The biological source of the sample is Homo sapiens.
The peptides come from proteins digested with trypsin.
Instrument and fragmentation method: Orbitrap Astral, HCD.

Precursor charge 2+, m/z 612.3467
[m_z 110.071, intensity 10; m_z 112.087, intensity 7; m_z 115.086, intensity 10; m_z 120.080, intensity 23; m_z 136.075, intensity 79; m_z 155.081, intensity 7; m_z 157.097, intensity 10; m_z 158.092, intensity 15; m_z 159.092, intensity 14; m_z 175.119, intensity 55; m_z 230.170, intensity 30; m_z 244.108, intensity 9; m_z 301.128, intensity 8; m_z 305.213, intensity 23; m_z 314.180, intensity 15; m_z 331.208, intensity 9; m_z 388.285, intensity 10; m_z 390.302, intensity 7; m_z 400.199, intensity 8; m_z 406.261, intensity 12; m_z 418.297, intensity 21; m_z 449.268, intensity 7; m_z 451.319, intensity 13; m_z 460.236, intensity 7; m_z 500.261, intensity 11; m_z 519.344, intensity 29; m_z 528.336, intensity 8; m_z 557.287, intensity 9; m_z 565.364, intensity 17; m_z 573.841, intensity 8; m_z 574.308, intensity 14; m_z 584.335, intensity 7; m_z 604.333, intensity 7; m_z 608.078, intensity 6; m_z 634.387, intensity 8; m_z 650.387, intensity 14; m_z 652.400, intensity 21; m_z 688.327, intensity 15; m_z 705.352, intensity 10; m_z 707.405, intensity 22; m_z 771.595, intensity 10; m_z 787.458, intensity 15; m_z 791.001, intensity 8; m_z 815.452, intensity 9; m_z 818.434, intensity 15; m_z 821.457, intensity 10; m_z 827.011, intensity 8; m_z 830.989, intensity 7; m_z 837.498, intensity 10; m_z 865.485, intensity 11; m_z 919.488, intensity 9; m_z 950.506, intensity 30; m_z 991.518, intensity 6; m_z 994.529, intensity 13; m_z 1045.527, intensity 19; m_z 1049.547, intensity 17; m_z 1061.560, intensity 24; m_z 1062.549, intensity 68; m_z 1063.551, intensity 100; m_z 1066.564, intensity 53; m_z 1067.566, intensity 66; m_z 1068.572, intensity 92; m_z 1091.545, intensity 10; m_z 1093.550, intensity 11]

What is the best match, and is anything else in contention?
* [TMTpro]-TLMGWGVR (confident)

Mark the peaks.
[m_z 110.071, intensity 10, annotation ?; m_z 112.087, intensity 7, annotation immonium R-NH3; m_z 115.086, intensity 10, annotation ?; m_z 120.080, intensity 23, annotation ?; m_z 136.075, intensity 79, annotation ?; m_z 155.081, intensity 7, annotation ?; m_z 157.097, intensity 10, annotation ?; m_z 158.092, intensity 15, annotation y(1)-NH3; m_z 159.092, intensity 14, annotation immonium W; m_z 175.119, intensity 55, annotation y(1); m_z 230.170, intensity 30, annotation ?; m_z 244.108, intensity 9, annotation ?; m_z 301.128, intensity 8, annotation internal-GWG; m_z 305.213, intensity 23, annotation whole tag; m_z 314.180, intensity 15, annotation y(3)-NH3; m_z 331.208, intensity 9, annotation y(3); m_z 388.285, intensity 10, annotation ?; m_z 390.302, intensity 7, annotation ?; m_z 400.199, intensity 8, annotation internal-GWGV; m_z 406.261, intensity 12, annotation b(1); m_z 418.297, intensity 21, annotation ?; m_z 449.268, intensity 7, annotation ?; m_z 451.319, intensity 13, annotation ?; m_z 460.236, intensity 7, annotation ?; m_z 500.261, intensity 11, annotation y(4)-NH3; m_z 519.344, intensity 29, annotation b(2); m_z 528.336, intensity 8, annotation ?; m_z 557.287, intensity 9, annotation y(5)-NH3; m_z 565.364, intensity 17, annotation ?; m_z 573.841, intensity 8, annotation ?; m_z 574.308, intensity 14, annotation y(5); m_z 584.335, intensity 7, annotation ?; m_z 604.333, intensity 7, annotation ?; m_z 608.078, intensity 6, annotation ?; m_z 634.387, intensity 8, annotation ?; m_z 650.387, intensity 14, annotation b(3); m_z 652.400, intensity 21, annotation ?; m_z 688.327, intensity 15, annotation y(6)-NH3; m_z 705.352, intensity 10, annotation y(6); m_z 707.405, intensity 22, annotation b(4); m_z 771.595, intensity 10, annotation ?; m_z 787.458, intensity 15, annotation ?; m_z 791.001, intensity 8, annotation ?; m_z 815.452, intensity 9, annotation ?; m_z 818.434, intensity 15, annotation y(7); m_z 821.457, intensity 10, annotation ?; m_z 827.011, intensity 8, annotation ?; m_z 830.989, intensity 7, annotation ?; m_z 837.498, intensity 10, annotation ?; m_z 865.485, intensity 11, annotation ?; m_z 919.488, intensity 9, annotation ?; m_z 950.506, intensity 30, annotation b(6); m_z 991.518, intensity 6, annotation ?; m_z 994.529, intensity 13, annotation ?; m_z 1045.527, intensity 19, annotation ?; m_z 1049.547, intensity 17, annotation ?; m_z 1061.560, intensity 24, annotation ?; m_z 1062.549, intensity 68, annotation ?; m_z 1063.551, intensity 100, annotation ?; m_z 1066.564, intensity 53, annotation ?; m_z 1067.566, intensity 66, annotation ?; m_z 1068.572, intensity 92, annotation ?; m_z 1091.545, intensity 10, annotation ?; m_z 1093.550, intensity 11, annotation ?]

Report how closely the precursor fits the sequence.
-2.3 ppm, based on a calculated m/z of 612.3481.